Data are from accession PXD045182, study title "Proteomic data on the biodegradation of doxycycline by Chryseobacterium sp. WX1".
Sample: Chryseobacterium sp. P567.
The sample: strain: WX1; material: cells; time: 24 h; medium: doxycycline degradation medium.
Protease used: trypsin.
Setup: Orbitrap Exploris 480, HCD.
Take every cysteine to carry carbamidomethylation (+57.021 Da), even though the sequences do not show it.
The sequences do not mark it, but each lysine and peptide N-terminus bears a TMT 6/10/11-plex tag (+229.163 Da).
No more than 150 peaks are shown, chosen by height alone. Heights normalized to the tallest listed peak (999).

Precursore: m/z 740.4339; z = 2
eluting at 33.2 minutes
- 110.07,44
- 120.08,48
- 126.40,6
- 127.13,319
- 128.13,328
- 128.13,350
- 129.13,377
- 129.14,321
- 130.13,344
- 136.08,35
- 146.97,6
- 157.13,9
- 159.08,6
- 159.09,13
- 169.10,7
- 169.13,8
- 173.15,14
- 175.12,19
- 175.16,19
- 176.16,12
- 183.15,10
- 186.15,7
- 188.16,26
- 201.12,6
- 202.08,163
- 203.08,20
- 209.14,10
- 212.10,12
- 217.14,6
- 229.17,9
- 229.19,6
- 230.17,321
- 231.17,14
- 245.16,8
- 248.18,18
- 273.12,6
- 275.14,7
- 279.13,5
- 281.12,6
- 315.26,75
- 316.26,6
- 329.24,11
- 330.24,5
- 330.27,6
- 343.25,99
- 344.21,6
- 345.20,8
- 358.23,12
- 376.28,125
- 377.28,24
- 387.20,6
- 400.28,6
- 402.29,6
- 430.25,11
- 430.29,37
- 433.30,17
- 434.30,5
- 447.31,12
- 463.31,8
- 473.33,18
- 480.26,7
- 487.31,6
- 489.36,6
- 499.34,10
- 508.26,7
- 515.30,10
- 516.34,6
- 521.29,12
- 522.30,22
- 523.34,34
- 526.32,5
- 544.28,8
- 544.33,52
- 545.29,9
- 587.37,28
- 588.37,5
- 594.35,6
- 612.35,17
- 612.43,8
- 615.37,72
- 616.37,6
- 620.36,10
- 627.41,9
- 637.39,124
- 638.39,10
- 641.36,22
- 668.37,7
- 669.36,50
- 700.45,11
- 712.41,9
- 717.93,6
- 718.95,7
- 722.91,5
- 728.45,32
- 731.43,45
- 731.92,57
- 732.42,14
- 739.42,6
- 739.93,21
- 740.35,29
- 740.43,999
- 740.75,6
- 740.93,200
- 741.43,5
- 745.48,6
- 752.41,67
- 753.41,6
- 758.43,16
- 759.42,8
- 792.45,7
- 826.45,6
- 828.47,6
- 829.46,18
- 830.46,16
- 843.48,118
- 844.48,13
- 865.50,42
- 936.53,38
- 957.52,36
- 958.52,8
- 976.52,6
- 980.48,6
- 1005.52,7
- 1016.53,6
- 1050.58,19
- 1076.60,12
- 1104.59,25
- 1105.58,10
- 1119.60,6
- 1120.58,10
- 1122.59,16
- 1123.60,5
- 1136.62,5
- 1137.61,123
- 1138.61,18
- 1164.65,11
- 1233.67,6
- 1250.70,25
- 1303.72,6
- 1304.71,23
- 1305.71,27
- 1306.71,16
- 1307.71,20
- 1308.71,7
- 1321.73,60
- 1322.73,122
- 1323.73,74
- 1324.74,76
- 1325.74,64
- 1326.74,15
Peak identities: 376.28 -> y1 +K | 523.34 -> y2 +F | 637.39 -> y3 +N | 752.41 -> y4 +N[Deamidated] | 865.50 -> y5 +I | 936.53 -> y6 +A | 1050.58 -> y7 +N | 1137.61 -> y8 +S | 343.25 -> b1 +I | 430.29 -> b2 +S | 544.33 -> b3 +N | 615.37 -> b4 +A | 728.45 -> b5 +I | 843.48 -> b6 +N[Deamidated] | 957.52 -> b7 +N | 1104.59 -> b8 +F | 620.36 -> y3-NH3 | 1119.60 -> y8-H2O | 1120.58 -> y8-NH3 | 526.32 -> b3-H2O | 826.45 -> b6-NH3 | 315.26 -> a1 | 402.29 -> a2 | 516.34 -> a3 | 587.37 -> a4 | 700.45 -> a5 | 1076.60 -> a8 | 731.43 -> prec-H2O++ | 731.92 -> prec-NH3++ | 740.43 -> prec++ | 273.12 -> internal SNA | 120.08 -> imm. F | 230.17 -> intact tag | 127.13 -> reporter ion | 128.13 -> reporter ion | 128.13 -> reporter ion | 129.13 -> reporter ion | 129.14 -> reporter ion | 130.13 -> reporter ion | 231.17 -> intact tag isotope | 316.26 -> a1 isotope | 377.28 -> y1 isotope | 588.37 -> a4 isotope | 616.37 -> b4 isotope | 638.39 -> y3 isotope | 732.42 -> prec-NH3++ isotope | 740.93 -> prec++ isotope | 741.43 -> prec++ 2nd isotope | 753.41 -> y4 isotope | 844.48 -> b6 isotope | 1105.58 -> b8 isotope | 1138.61 -> y8 isotope
Matches:
  ISNAIN[Deamidated]NFK, near certain
PTMs: deamidation on N6 | Chemical formula: C61[13C]8H112N14[15N]2O19 | Explained intensity: 76% | Cleavages seen: 8 of 8 | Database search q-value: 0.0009 | Stretches of unproven order: none